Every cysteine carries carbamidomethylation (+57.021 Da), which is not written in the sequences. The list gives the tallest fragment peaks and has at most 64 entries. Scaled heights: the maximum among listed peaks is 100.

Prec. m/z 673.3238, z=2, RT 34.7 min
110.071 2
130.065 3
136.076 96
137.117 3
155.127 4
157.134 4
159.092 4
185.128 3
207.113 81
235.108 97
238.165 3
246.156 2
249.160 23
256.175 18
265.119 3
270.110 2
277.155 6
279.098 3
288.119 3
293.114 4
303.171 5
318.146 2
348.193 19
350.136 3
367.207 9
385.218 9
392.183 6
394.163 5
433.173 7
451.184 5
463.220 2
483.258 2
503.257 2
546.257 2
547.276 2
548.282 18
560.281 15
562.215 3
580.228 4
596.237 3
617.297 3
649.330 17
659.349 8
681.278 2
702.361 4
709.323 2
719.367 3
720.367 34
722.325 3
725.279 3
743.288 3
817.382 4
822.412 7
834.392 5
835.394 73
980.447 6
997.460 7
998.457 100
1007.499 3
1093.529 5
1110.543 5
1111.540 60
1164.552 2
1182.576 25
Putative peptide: YALYDATYETK[Label:13C(6)15N(2)]
Match probability: 0.99
Next best: none
Elemental formula: C56[13C]6H88N10[15N]2O21 | Calculated mass: 1344.6329 Da | Bonds covered: 10 of 10 | Neutral mass: 1344.633 Da | Residues whose order the peaks leave open: none
Ion assignments:
110.071 2 unknown
130.065 3 unknown
136.076 96 imm Y
137.117 3 y1-H2O
155.127 4 y1
157.134 4 internal AL-CO
159.092 4 unknown
185.128 3 internal AL
207.113 81 a2
235.108 97 b2
238.165 3 y2-H2O
246.156 2 unknown
249.160 23 internal LY-CO
256.175 18 y2
265.119 3 internal TY
270.110 2 internal DAT-H2O
277.155 6 internal LY
279.098 3 internal YD
288.119 3 internal DAT
293.114 4 internal YE
303.171 5 unknown
318.146 2 unknown
348.193 19 b3
350.136 3 internal YDA
367.207 9 y3-H2O
385.218 9 y3
392.183 6 internal LYD
394.163 5 internal TYE
433.173 7 unknown
451.184 5 internal YDAT
463.220 2 internal ALYD
483.258 2 unknown
503.257 2 unknown
546.257 2 unknown
547.276 2 unknown
548.282 18 y4
560.281 15 unknown
562.215 3 unknown
580.228 4 unknown
596.237 3 unknown
617.297 3 unknown
649.330 17 y5
659.349 8 unknown
681.278 2 unknown
702.361 4 y6-H2O
709.323 2 unknown
719.367 3 unknown
720.367 34 y6
722.325 3 unknown
725.279 3 unknown
743.288 3 unknown
817.382 4 y7-H2O
822.412 7 unknown
834.392 5 unknown
835.394 73 y7
980.447 6 y8-H2O
997.460 7 unknown
998.457 100 y8
1007.499 3 unknown
1093.529 5 y9-H2O
1110.543 5 unknown
1111.540 60 y9
1164.552 2 unknown
1182.576 25 y10

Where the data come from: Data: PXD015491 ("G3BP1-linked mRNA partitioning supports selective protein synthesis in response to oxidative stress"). The sample was obtained from Homo sapiens. Sample details: strain: PC-3; material: cells; extract: streptavidin pull-down of APEX-biotinylated proteins; silac mix: light empty-vector APEX control and heavy APEX-G3BP1. The enzyme used for digestion was trypsin. The measurements used Orbitrap Fusion Lumos as the mass spectrometer and HCD for fragmentation.